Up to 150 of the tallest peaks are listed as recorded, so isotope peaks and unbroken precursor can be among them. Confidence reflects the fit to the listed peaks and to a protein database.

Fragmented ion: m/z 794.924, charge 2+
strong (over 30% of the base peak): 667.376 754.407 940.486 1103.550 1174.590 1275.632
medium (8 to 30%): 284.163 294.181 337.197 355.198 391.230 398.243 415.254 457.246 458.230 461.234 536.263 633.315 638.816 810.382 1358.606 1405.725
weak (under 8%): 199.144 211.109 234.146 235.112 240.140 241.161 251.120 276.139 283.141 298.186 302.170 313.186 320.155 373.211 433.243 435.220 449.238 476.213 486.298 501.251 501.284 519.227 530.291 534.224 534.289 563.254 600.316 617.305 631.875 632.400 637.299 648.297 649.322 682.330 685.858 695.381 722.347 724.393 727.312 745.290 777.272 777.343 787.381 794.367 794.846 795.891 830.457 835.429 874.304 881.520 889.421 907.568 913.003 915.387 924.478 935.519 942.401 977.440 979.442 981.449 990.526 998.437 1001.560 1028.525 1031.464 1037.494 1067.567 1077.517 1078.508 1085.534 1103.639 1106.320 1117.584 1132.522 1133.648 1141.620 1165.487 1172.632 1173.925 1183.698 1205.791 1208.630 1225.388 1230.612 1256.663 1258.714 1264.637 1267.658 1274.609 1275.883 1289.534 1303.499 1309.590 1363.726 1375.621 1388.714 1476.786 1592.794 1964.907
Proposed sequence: LSITAYWSPLYFK
Confidence: near certain, 99%
Not ruled out: none found
Chemical formula: C80H113N15O19
Calculated monoisotopic mass: 1587.8337 Da
Intensity explained: 47%
Cleavages seen: 9 of 12
Residues whose order the peaks leave open: L1-S2, P9-L10, F12-K13
Peak labels:
mz,ion
294.18,y2
302.17,int. SIT
415.25,b4
449.24,int. ITAY
457.25,y3
461.23,int. SPLY
486.30,b5
667.38,y5
685.86,y11-H2O++
754.41,y6
835.43,b7
940.49,y7
1085.53,y8-H2O
1103.55,y8
1174.59,y9
1275.63,y10
1388.71,y11

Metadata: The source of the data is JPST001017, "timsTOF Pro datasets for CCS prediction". The specimen is from Escherichia coli. Sample conditions: run type: fraction series; extract: tryptic digest, SCX StageTip fractionation; fraction: SCX fraction 2. Protease for the digest: trypsin. Run on timsTOF Pro.